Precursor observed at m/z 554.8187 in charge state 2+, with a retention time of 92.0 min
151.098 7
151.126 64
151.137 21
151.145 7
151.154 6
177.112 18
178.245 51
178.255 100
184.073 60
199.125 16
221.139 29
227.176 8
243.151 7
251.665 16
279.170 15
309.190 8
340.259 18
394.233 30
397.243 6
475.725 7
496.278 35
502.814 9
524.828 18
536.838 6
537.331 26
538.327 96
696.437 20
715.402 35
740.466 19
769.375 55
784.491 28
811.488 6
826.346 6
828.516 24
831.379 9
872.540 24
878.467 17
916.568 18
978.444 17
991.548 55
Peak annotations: y6 = 769.38; b8 = 991.55; b6 = 715.40; y3 = 394.23; b3 = 340.26; b7 = 878.47; b2 = 227.18
Matches: {"LLLPDYYLV": "99%"}
Elemental formula: C56H85N9O14
Theoretical neutral mass: 1107.6216 Da
Matched intensity: 21%
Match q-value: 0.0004
From protein: Staphylococcal nuclease domain-containing protein 1 (SND1, Q7KZF4)
Measured neutral mass: 1107.623 Da
Residues the ladder does not order: P4-Y6

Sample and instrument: The sample is from Homo sapiens. Experimental condition: strain: JY cell line. No protease step here; the peptides were measured undigested. Fragmentation was carried out by CID.